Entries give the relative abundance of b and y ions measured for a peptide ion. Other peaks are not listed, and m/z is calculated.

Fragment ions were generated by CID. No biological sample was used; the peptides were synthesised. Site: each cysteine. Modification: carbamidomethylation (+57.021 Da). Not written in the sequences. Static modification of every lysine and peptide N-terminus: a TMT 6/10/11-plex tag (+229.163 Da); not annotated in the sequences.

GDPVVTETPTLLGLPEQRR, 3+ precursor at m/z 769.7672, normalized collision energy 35
230.143 2 y3^2
287.192 1 b1
343.191 1 y5^2
402.219 25 b2
459.279 2 y3
541.327 1 y9^2
598.340 5 b4
640.378 5 y11^2
685.374 3 y5
690.902 22 y12^2
697.408 8 b5
755.422 14 y13^2
798.456 3 y6
805.947 2 y14^2
855.480 5 y7
905.015 1 y16^2
927.498 8 b7
953.541 100 y17^2
968.564 1 y8
1011.055 2 y18^2
1028.546 7 b8
1067.091 4 b18^2

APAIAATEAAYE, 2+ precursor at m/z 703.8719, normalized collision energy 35
311.124 50 y2
469.297 90 b3
582.241 30 y5
653.418 20 b5
683.288 10 y6
724.456 30 b6
825.362 20 y8
954.546 30 b8
1025.583 30 b9
1096.620 100 b10

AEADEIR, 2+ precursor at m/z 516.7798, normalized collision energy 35
175.119 13 y1
288.203 91 y2
301.207 4 b1
302.158 5 y5^2
417.246 60 y3
430.250 16 b2
501.287 11 b3
532.273 3 y4
603.310 13 y5
616.314 88 b4
732.352 2 y6
745.357 100 b5
858.441 10 b6

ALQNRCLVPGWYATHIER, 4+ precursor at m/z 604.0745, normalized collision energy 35
175.119 3 y1
277.656 9 y4^2
301.207 1 b1
304.162 6 y2
359.182 1 y8^3
363.698 8 y6^2
378.189 1 y9^3
406.751 3 b5^2
410.540 1 y10^3
414.291 2 b2
417.246 19 y3
443.563 1 y11^3
445.230 9 y7^2
481.258 2 y12^3
486.766 6 b6^2
534.601 2 y13^3
538.270 5 y8^2
542.350 4 b3
543.308 17 b7^2
554.305 30 y4
566.780 2 y9^2
586.635 13 y14^3
592.842 53 b8^2
615.307 11 y10^2
624.649 3 y15^3
641.369 3 b9^2
655.352 41 y5
656.393 16 b4
664.841 2 y11^2
666.351 11 b15^3
667.336 3 y16^3
669.879 83 b10^2
704.045 9 b16^3
705.030 10 y17^3
721.383 2 y12^2
726.389 61 y6
747.060 27 b17^3
762.919 100 b11^2
801.398 2 y13^2
812.494 2 b5
844.451 31 b12^2
879.969 11 b13^2
889.453 17 y7
930.493 12 b14^2
1132.553 1 y9
1184.677 7 b8
1229.606 2 y10

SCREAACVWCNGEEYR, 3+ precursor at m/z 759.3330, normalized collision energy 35
317.202 5 b1
338.182 31 y2
381.692 4 b4^2
417.210 3 b5^2
452.729 2 b6^2
467.225 9 y3
477.233 2 b2
532.744 25 b7^2
557.225 3 y8^2
582.279 18 b8^2
596.267 3 y4
606.759 1 y9^2
633.334 3 b3
653.289 16 y5
675.318 22 b9^2
686.774 5 y10^2
722.293 7 y11^2
767.332 8 y6
812.355 16 b11^2
833.414 3 b5
840.866 14 b12^2
900.383 3 y14^2
904.451 5 b6
905.387 52 b13^2
927.362 25 y7
969.908 100 b14^2
980.398 3 y15^2
1051.440 15 b15^2
1064.481 4 b7
1113.442 26 y8
1163.550 8 b8
1212.510 6 y9
1349.629 3 b9
1372.541 3 y10
1443.578 2 y11
1514.615 2 y12

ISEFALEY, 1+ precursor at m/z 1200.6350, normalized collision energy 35
343.254 3 b1
430.286 5 b2
559.329 29 b3
706.397 43 b4
777.434 81 b5
890.518 79 b6
1019.561 100 b7

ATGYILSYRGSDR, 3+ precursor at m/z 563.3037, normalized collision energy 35
175.119 8 y1
301.207 2 b1
377.178 2 y3
420.702 1 y7^2
434.199 6 y4
459.276 4 b3
477.244 1 y8^2
622.340 13 b4
627.856 5 b9^2
643.828 2 y11^2
694.352 7 y12^2
735.424 13 b5
757.396 100 b12^2
848.508 3 b6
935.540 1 b7

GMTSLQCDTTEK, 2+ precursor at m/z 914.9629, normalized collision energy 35
287.192 5 b1
376.276 24 y1
418.232 15 b2
491.739 4 y6^2
505.318 11 y2
519.280 13 b3
606.366 30 y3
706.350 5 y10^2
707.414 100 y4
719.396 23 b5
771.871 6 y11^2
822.441 15 y5
847.455 32 b6
982.471 31 y6
1007.485 9 b7
1110.530 23 y7
1122.512 88 b8
1223.614 21 y8
1310.646 20 y9
1324.607 7 b10
1411.694 14 y10
1453.650 30 b11
1542.734 3 y11